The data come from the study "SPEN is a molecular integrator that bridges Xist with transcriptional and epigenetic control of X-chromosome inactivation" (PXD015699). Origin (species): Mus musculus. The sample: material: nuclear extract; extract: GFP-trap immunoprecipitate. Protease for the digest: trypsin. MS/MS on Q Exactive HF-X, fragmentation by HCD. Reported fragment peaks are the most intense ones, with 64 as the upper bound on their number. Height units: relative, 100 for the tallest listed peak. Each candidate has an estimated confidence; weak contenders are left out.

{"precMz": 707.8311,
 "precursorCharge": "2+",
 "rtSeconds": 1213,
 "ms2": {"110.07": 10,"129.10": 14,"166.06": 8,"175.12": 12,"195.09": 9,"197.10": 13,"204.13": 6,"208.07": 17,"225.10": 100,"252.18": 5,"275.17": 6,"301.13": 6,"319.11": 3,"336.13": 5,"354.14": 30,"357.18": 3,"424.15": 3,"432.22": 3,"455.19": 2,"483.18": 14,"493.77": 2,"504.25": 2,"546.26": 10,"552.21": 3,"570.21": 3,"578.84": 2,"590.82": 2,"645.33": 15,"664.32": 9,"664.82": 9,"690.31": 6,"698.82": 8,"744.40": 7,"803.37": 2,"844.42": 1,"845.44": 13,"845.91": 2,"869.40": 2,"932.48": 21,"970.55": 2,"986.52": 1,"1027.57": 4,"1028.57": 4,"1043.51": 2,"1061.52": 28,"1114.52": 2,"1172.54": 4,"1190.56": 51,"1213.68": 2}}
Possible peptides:
1) SHEESTVVNQER - near certain, 99%
Mods: none; Formula: C56H91N19O24; Backbone bonds with an ion: 10 of 11; Source protein: Treslin (Ticrr, Q8BQ33); Organism: Mus musculus; Precursor neutral mass: 1413.648 Da; Stretches of unproven order: Q10-E11
Fragment ions: 175.12 y1, 432.22 y3, 546.26 y4, 645.33 y5, 744.40 y6, 845.44 y7, 932.48 y8, 1061.52 y9, 1190.56 y10, 664.32 y11^2+, 225.10 b2, 354.14 b3, 483.18 b4, 570.21 b5, 869.40 b8, 1043.51 y9-18, 1172.54 y10-18, 336.13 b3-18, 552.21 b5-18, 197.10 a2, 455.19 a4, 698.82 precursor-18^2+, 110.07 immonium H, 664.82 y11^2+ M+1